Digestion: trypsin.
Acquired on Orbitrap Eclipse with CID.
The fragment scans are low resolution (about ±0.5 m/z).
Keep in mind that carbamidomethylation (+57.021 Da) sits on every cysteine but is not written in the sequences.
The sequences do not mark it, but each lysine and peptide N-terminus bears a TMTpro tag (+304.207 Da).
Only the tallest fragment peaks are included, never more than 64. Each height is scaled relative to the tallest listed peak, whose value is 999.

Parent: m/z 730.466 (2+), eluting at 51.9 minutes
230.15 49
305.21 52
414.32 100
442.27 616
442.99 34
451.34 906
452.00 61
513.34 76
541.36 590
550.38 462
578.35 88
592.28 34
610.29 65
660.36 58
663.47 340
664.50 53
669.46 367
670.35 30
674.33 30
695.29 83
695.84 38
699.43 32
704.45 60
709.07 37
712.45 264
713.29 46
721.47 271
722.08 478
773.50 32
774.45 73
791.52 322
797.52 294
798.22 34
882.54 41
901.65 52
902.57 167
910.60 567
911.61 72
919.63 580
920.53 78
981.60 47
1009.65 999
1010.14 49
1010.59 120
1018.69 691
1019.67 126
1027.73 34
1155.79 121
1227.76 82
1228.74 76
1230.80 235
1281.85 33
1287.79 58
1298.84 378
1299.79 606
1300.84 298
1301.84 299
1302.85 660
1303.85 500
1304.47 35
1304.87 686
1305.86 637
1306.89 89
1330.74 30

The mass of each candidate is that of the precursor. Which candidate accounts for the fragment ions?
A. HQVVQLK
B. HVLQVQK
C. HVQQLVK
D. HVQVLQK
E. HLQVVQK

C
b and y ion matches: 6 for A, 6 for B, 12 for C, 8 for D and 4 for E.

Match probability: 0.99
Annotation: 414.32 is a1 | 442.27 is b1 | 451.34 is y1 | 513.34 is a2 | 541.36 is b2 | 550.38 is y2 | 663.47 is y3 | 664.50 is y3 isotope | 669.46 is b3 | 670.35 is b3 isotope | 721.47 is p-H2O²⁺ | 773.50 is y4-H2O | 774.45 is y4-NH3 | 791.52 is y4 | 797.52 is b4 | 882.54 is a5 | 901.65 is y5-H2O | 902.57 is y5-NH3 | 910.60 is b5 | 911.61 is b5 isotope | 919.63 is y5 | 920.53 is y5 isotope | 981.60 is a6 | 1009.65 is b6 | 1018.69 is y6 | 1019.67 is y6 isotope